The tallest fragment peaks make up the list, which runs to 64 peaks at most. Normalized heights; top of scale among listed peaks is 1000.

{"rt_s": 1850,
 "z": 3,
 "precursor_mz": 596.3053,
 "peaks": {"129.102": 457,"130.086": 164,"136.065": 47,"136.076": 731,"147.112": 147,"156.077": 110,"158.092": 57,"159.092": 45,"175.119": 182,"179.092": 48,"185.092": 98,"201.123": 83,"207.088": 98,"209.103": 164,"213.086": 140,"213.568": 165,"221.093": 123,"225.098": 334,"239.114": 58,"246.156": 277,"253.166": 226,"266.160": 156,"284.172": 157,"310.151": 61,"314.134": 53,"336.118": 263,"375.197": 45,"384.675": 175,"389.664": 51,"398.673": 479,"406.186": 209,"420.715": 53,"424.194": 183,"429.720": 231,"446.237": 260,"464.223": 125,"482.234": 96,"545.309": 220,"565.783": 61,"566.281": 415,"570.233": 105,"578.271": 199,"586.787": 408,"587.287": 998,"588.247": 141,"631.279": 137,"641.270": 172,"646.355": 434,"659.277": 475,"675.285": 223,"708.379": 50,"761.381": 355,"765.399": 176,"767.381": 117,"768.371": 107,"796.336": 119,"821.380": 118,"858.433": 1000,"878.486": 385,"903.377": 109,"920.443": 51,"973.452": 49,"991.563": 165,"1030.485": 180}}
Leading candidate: HSTFDAHILGSHSLHK
Match confidence: 0.99
Alternatives: none
Modified residues: none; Molecular formula: C79H119N25O23; Theoretical neutral mass: 1785.8911 Da; Mass error: +1.7 ppm; Cleavages seen: 9 of 15; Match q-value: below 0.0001; Source protein: Thiaminase-2/PQQC domain-containing protein (DPMN_125119, A0A9D4GTD5); Species: Dreissena polymorpha; Order taken from the database: H1-S2, T3-D5, S11-L14
Matched peaks: 129.10 -> y1-H2O, 130.09 -> y1-NH3, 147.11 -> y1, 207.09 -> b2-H2O, 225.10 -> b2, 266.16 -> y2-H2O, 284.17 -> y2, 389.66 -> b7-H2O 2+, 398.67 -> b7 2+, 570.23 -> b5-H2O, 588.25 -> b5, 631.28 -> a6, 641.27 -> b6-H2O, 659.28 -> b6, 708.38 -> y6, 765.40 -> y7, 796.34 -> b7, 878.49 -> y8, 991.56 -> y9

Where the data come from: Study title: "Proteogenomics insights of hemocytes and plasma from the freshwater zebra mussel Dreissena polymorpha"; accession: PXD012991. Source species: Dreissena polymorpha. Proteogenomic study of zebra mussel hemolymph combining RNA-seq-derived protein databases with shotgun proteomics to discover immune proteins in hemocytes and plasma. Four hemolymph-derived protein samples were analysed. For digestion, trypsin was used. Run on Q Exactive.